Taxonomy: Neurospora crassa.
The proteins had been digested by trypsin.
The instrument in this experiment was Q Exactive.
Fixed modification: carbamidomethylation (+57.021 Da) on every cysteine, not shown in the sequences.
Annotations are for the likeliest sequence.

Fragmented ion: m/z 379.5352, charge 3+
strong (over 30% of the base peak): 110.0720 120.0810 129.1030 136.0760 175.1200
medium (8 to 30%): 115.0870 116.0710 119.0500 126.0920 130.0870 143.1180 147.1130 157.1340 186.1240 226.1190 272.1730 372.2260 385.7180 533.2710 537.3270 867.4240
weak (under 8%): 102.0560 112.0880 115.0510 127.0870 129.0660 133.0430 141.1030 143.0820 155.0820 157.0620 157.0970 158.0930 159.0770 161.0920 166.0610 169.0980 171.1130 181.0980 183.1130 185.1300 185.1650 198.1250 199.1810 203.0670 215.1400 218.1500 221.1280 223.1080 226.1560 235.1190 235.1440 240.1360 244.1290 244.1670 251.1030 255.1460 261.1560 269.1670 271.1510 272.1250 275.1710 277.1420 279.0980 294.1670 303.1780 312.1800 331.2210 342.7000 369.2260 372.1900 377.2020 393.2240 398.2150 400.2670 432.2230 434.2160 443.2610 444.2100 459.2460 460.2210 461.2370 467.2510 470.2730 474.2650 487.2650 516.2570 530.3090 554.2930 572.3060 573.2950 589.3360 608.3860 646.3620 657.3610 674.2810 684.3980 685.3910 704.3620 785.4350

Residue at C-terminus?
Lysine, symbol K.

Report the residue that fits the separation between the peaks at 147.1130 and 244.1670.
Between the peaks lies a gap of 97.0540, matching proline (P), for which the residue mass is 97.0528.

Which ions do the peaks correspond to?
147.11 -> y1 | 244.17 -> y2 | 400.27 -> y3 | 537.33 -> y4 | 269.17 -> y4^2+ | 684.40 -> y5 | 342.70 -> y5^2+ | 393.22 -> y6^2+ | 487.27 -> y8^2+ | 251.10 -> b2 | 129.10 -> y1-H2O | 130.09 -> y1-NH3 | 226.16 -> y2-H2O | 223.11 -> a2 | 110.07 -> immonium H | 112.09 -> immonium R-NH3 | 120.08 -> immonium F | 136.08 -> immonium Y

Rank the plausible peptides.
1. YSTTFHRPK (99%)

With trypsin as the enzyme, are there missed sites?
There are none.

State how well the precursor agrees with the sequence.
From the calculated m/z, 379.5331, an error of +5.6 ppm follows.